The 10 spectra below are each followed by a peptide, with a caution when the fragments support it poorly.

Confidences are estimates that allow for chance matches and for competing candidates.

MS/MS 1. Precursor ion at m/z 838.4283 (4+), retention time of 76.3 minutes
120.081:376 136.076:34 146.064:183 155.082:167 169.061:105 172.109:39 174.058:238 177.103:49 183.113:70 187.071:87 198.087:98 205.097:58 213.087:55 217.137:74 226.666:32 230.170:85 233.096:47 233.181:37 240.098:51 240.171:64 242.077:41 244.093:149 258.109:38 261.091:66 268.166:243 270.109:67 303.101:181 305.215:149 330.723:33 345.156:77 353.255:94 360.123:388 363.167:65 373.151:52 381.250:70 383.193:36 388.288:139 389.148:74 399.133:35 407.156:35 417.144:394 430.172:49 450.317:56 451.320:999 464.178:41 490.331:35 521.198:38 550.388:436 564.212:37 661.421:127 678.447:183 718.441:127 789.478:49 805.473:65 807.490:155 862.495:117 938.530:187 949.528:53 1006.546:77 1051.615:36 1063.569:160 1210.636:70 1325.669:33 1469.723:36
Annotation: y1 +K(+304.21) = 451.320, y2 +V = 550.388, y3 +Q = 678.447, y4 +E = 807.490, y5 +M = 938.530, y6 +I = 1051.615, b1 +(+42.01)-M = 174.058, b2 +E = 303.101, b3 +G = 360.123, b4 +G = 417.144, b5 +F = 564.212, y3-NH3 = 661.421, y4-H2O = 789.478, b4-H2O = 399.133, a1 = 146.064, a4 = 389.148, internal PG = 155.082, internal EG-H2O = 169.061, internal GF-CO = 177.103, internal EG = 187.071, internal GF = 205.097, internal DP = 213.087, internal ME-CO = 233.096, internal EQ-H2O = 240.098, internal EGG = 244.093, internal EQ = 258.109, internal ME = 261.091, internal PGL = 268.166, internal DPG = 270.109, internal PGLI = 381.250, internal LDPG = 383.193, internal FGSD = 407.156, internal GK(+304.21) = 490.331, internal GK(+304.21)LD = 718.441, imm. F = 120.081, tag ion = 305.215
Proposed peptide: (+42.01)-MEGGFGSDFGGSGSGK(+304.21)LDPGLIMEQVK(+304.21)
How sure: highly likely, 90%
Explained intensity: 76%
Taxon: Homo sapiens

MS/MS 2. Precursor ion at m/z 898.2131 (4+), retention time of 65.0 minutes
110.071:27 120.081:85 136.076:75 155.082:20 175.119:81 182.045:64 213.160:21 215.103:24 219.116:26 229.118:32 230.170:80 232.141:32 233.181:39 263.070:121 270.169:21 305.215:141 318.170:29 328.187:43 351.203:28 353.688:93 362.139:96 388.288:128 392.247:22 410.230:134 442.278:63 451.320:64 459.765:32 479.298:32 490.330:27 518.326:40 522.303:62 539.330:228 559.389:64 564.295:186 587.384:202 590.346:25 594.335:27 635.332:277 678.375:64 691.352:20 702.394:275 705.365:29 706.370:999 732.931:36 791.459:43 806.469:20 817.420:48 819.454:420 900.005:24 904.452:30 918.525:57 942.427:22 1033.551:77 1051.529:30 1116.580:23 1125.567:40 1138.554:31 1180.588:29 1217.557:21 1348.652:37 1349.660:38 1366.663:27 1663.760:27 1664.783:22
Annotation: y1 +R = 175.119, y2 +G = 232.141, y4 +PL = 442.278, y5 +P = 539.330, y5++ = 270.169, y6 +Y = 702.394, b1 +(+304.21)-S = 392.247, b3 +GD = 564.295, b4 +A = 635.332, b5 +A = 706.370, b6 +I = 819.454, b7 +V = 918.525, y5-NH3 = 522.303, a5 = 678.375, a6 = 791.459, internal PG = 155.082, internal IV = 213.160, internal VE = 229.118, internal GK(+304.21) = 490.330, internal PGK(+304.21) = 587.384, imm. F = 120.081, imm. Y = 136.076, tag ion = 305.215
Proposed peptide: (+304.21)-SGDAAIVEM(+15.99)VPGK(+304.21)PMCVESFSQYPPLGR
How sure: about even, 50%
Runners-up: (+304.21)-SGDAAIVEMVPGK(+304.21)PM(+15.99)CVESFSQYPPLGR, about even, 40%
The doubt is over which residue is modified.
Taxon: Homo sapiens

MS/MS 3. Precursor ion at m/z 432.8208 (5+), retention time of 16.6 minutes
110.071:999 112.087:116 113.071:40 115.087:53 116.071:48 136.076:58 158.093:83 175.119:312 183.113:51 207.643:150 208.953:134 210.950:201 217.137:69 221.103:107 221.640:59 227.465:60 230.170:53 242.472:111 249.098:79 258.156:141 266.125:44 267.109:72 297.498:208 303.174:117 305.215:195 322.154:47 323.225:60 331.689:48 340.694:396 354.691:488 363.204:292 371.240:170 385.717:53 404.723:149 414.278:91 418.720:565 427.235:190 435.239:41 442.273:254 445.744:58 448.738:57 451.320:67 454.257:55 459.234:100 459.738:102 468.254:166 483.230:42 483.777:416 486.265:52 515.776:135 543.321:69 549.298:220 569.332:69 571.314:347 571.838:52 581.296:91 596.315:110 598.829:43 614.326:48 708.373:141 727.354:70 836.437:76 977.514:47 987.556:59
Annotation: y1 +R = 175.119, y2 +M(+15.99) = 322.154, y3 +L = 435.239, b1 +(+304.21)-H = 442.273, b1++ = 221.640, b2 +E = 571.314, b3 +H = 708.373, b3++ = 354.691, b4 +Q = 836.437, b4++ = 418.720, b5++ +V = 468.254, y1-NH3 = 158.093, y2-CH4SO = 258.156, y3-CH4SO = 371.240, y4-CH4SO = 486.265, y5-CH4SO = 614.326, b5-NH3++ = 459.738, a1 = 414.278, a2 = 543.321, internal EH-H2O = 249.098, internal HQ = 266.125, internal EH = 267.109, imm. H = 110.071, imm. R-NH3 = 112.087, tag ion = 305.215
Proposed peptide: (+304.21)-HEHQVM(+15.99)LMRQDLM(+15.99)R
How sure: about even, 55%
Runners-up: (+304.21)-HEHQVMLM(+15.99)RQDLM(+15.99)R, about even, 40%
The doubt is over which residue is modified.
Taxon: Homo sapiens

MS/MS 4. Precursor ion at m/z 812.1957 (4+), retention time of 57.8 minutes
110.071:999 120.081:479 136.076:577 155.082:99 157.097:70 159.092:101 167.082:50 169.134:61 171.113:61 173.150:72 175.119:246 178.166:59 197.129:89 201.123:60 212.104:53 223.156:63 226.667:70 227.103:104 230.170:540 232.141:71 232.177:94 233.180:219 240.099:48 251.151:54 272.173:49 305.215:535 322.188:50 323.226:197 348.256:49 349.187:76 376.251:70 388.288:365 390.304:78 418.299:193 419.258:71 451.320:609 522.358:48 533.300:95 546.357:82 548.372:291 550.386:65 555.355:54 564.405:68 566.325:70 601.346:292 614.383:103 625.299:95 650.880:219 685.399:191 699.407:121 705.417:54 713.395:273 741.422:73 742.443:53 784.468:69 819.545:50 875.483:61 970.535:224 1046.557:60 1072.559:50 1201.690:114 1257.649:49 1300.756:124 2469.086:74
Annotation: y1 +K(+304.21) = 451.320, y2 +Y = 614.383, y3 +Q = 742.443, y5 +PM = 970.535, b4 = 1201.690, b4++ = 601.346, b5 +V = 1300.756, b5++ = 650.880, b6++ +P = 699.407, internal PG = 155.082, internal VP-CO = 169.134, internal VP = 197.129, internal HI-CO = 223.156, internal HI = 251.151, internal PPPG = 349.187, internal PPPGFE = 625.299, imm. H = 110.071, imm. F = 120.081, imm. Y = 136.076, imm. W = 159.092, tag ion = 305.215
Proposed peptide: (+304.21)-K(+304.21)YWDVPPPGFEHITPMQYK(+304.21)
How sure: highly likely, 90%
Explained intensity: 52%
Taxon: Homo sapiens

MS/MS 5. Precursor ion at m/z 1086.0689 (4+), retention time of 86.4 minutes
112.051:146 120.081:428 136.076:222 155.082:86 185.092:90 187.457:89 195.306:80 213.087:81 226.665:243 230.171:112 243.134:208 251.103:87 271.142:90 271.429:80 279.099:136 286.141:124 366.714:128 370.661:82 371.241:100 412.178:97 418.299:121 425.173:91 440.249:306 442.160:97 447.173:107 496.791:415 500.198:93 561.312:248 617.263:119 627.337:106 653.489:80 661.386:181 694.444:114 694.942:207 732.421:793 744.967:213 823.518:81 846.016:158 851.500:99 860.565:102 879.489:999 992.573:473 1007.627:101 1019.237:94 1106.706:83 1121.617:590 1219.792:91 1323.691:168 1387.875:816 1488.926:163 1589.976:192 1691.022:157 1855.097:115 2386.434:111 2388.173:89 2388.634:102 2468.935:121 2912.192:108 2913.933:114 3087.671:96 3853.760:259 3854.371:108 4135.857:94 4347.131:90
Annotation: y3 +PVR = 371.241, y5 +GK(+304.21) = 860.565, y6 +F = 1007.627, y7 +V = 1106.706, y8 +L = 1219.792, y10 +PA = 1387.875, y10++ = 694.444, y11 +T = 1488.926, y11++ = 744.967, y12 +T = 1589.976, y13 +T = 1691.022, y13++ = 846.016, b1 +(+304.21)-I = 418.299, b3 +NE = 661.386, b4 +A = 732.421, b5 +F = 879.489, b6 +I = 992.573, b7 +E = 1121.617, b9 +MA = 1323.691, a5 = 851.500, internal IE = 243.134, internal DY-CO = 251.103, internal AQA = 271.142, internal DY = 279.099, internal AVD = 286.141, internal DYY = 442.160, internal TTED = 447.173, imm. F = 120.081, imm. Y = 136.076
Proposed peptide: (+304.21)-INEAFIEMATTEDAQAAVDYYTTTPALVFGK(+304.21)PVR
How sure: highly likely, 90%
Explained intensity: 61%
Taxon: Homo sapiens

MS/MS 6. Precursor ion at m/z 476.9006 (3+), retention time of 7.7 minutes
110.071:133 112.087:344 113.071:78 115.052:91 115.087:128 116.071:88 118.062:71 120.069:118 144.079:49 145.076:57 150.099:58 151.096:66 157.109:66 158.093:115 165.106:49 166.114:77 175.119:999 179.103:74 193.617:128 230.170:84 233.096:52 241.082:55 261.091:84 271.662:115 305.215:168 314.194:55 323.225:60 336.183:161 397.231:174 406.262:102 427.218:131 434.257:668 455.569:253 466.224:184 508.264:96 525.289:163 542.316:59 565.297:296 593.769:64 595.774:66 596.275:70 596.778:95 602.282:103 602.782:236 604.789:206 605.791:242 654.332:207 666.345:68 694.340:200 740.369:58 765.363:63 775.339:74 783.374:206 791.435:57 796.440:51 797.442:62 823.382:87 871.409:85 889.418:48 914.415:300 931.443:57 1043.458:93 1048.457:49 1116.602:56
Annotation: y1 +R = 175.119, y2++ +R = 166.114, b1 +(+304.21)-E = 434.257, b2 +M = 565.297, b3 +E = 694.340, b4 +E = 823.382, y1-H2O = 157.109, y1-NH3 = 158.093, y2-NH3 = 314.194, y4-CH4SO = 542.316, y7-CH4SO = 931.443, a1 = 406.262, a3 = 666.345, parent-CH4SO+++ = 455.569, imm. R-NH3 = 112.087, tag ion = 305.215
Proposed peptide: (+304.21)-EMEEQM(+15.99)RR
How sure: almost certain, 99%
Explained intensity: 42%
Taxon: Homo sapiens

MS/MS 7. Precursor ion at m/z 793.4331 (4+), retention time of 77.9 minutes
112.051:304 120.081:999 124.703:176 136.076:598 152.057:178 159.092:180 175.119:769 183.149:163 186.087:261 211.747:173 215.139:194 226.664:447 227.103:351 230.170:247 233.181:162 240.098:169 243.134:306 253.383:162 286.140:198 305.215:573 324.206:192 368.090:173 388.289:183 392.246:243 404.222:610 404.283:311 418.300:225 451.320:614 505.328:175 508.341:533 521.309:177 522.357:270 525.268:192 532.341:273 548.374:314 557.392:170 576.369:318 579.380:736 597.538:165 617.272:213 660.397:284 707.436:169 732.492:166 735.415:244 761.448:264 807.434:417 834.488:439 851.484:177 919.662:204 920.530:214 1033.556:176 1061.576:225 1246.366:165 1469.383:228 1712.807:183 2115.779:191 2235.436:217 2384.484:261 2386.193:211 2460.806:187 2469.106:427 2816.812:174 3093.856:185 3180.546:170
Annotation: y1 +K(+304.21) = 451.320, y2 +G = 508.341, y3 +A = 579.380, y4 +Q = 707.436, b1 +(+304.21)-V = 404.283, b2 +Q = 532.341, b3 +Q = 660.397, b4 +M(+15.99) = 807.434, b5 +I = 920.530, y7-CH4SO = 1033.556, internal IDG = 286.140, tag ion = 305.215
Proposed peptide: (+304.21)-VQQM(+15.99)IGQIDGLISQLEM(+15.99)DQQAGK(+304.21)
How sure: highly likely, 90%
Explained intensity: 25%
Taxon: Homo sapiens

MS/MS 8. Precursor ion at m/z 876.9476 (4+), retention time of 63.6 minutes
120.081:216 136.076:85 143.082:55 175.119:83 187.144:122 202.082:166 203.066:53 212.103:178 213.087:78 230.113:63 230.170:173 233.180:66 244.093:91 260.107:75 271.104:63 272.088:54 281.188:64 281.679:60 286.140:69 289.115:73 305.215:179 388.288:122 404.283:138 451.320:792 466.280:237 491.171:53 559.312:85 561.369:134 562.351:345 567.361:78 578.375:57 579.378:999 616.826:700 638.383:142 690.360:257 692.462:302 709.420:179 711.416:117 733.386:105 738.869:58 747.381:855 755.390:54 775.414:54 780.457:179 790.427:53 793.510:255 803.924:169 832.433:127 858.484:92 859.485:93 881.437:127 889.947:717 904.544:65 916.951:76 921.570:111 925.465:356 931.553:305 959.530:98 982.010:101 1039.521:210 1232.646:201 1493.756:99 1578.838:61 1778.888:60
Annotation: y1 +K(+304.21) = 451.320, y2 +Q = 579.378, y3 +I = 692.462, y4 +T = 793.510, y5 +Q = 921.570, b5 = 931.553, b5++ = 466.280, b7++ +GE = 559.312, b8 +D = 1232.646, b8++ = 616.826, b9++ +F = 690.360, b10 +N = 1493.756, b10++ = 747.381, b11++ +L = 803.924, b12++ +G = 832.433, b13 +D = 1778.888, b13++ = 889.947, b14++ +A = 925.465, b15++ +L = 982.010, b16++ +D = 1039.521, y2-H2O = 561.369, y2-NH3 = 562.351, y2-NH3++ = 281.679, y5-NH3 = 904.544, b10-NH3++ = 738.869, b13-NH3++ = 881.437, b14-NH3++ = 916.951, internal SN = 202.082, internal DS = 203.066, internal QT-H2O = 212.103, internal QT = 230.113, internal GDA = 244.093, internal MQ = 260.107, internal SSN-H2O = 271.104, internal LGD = 286.140, internal SSN = 289.115, imm. F = 120.081, tag ion = 305.215
Proposed peptide: (+304.21)-RLLEDGEDFNLGDALDSSNSMQTIQK(+304.21)
How sure: almost certain, 99%
Explained intensity: 79%
Taxon: Homo sapiens

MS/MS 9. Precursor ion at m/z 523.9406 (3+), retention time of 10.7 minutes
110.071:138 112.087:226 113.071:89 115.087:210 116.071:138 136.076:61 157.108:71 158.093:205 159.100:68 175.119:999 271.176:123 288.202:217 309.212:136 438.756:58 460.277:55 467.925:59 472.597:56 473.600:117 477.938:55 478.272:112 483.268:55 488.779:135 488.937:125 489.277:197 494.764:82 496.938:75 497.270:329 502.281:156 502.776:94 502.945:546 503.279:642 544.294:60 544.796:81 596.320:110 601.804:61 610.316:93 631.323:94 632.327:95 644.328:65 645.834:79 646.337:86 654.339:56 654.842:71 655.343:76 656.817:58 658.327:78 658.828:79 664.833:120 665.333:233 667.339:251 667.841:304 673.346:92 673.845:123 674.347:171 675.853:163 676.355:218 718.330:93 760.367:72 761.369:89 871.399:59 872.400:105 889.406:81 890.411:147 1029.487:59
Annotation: y1 +R = 175.119, y2 +I = 288.202, b2++ +(+304.21)-RR = 309.212, b5++ +EEE = 502.776, y1-H2O = 157.108, y1-NH3 = 158.093, y2-NH3 = 271.176, y4-CH4SO = 502.281, y5-CH4SO = 631.323, y6-CH4SO = 760.367, y7-CH4SO = 889.406, imm. R-NH3 = 112.087
Proposed peptide: (+304.21)-RREEEM(+15.99)MIR
How sure: more likely than not, 75%
Runners-up: (+304.21)-RREEEMM(+15.99)IR, less likely, 20%
The doubt is over which residue is modified.
Taxon: Homo sapiens

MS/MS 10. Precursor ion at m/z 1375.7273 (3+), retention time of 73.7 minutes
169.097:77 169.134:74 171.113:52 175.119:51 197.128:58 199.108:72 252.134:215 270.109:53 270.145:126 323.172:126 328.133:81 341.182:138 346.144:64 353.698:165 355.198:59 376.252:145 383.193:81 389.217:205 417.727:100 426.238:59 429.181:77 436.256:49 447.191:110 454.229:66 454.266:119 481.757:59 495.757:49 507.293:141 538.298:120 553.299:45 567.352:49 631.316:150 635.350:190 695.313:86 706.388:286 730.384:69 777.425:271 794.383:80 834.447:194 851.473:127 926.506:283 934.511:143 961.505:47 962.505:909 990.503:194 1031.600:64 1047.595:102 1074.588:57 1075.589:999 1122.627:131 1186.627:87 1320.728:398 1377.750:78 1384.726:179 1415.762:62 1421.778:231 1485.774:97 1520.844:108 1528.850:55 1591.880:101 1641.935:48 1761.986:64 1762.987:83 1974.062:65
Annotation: y1 +R = 175.119, y6 = 695.313, y7 +V = 794.383, y9 +PV = 990.503, y9++ = 495.757, y11 +PV = 1186.627, y13 +PT = 1384.726, y14 +T = 1485.774, b1 +(+304.21)-A = 376.252, b2 +M = 507.293, b3 +Q = 635.350, b4 +A = 706.388, b5 +A = 777.425, b6 +G = 834.447, b7 +Q = 962.505, b8 +I = 1075.589, b12 = 1415.762, b13 +L = 1528.850, b14 +L = 1641.935, y6-CH4SO = 631.316, y7-CH4SO = 730.384, y9-CH4SO = 926.506, y11-CH4SO = 1122.627, y13-CH4SO = 1320.728, y14-CH4SO = 1421.778, y15-CH4SO = 1520.844, y16-CH4SO = 1591.880, y18-CH4SO = 1761.986, y20-CH4SO = 1974.062, a7 = 934.511, a8 = 1047.595, internal PA = 169.097, internal PV-CO = 169.134, internal GL = 171.113, internal PV = 197.128, internal PT = 199.108, internal PAT-H2O = 252.134, internal PDG = 270.109, internal PAT = 270.145, internal PTM(+15.99)-H2O = 328.133, internal PATA = 341.182, internal PTM(+15.99) = 346.144, internal PDGL = 383.193, internal PTM(+15.99)T = 447.191, internal PDGLA = 454.229, internal PATAL = 454.266, internal PDGLAV = 553.299, internal PATALL = 567.352, y18-CH4SO iso1 = 1762.987
Proposed peptide: (+304.21)-AMQAAGQIPATALLPTM(+15.99)TPDGLAVTPTPVPVVGSQM(+15.99)TR
How sure: highly likely, 90%
Explained intensity: 84%
Taxon: Homo sapiens

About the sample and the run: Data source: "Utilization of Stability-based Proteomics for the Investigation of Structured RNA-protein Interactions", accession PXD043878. Sample: Homo sapiens. LNCaP nuclear lysates treated with RNA ligands; SPROX, TPP or triple helix pulldown; iFASP digestion, TMT 16-plex labelling, offline C18 cleanup; LC-MS/MS on Orbitrap Exploris 480. Conditions of this sample: strain: LNCaP; material: nuclear lysate. Digested with trypsin. Fragmentation by HCD; spectra measured on Orbitrap Exploris 480.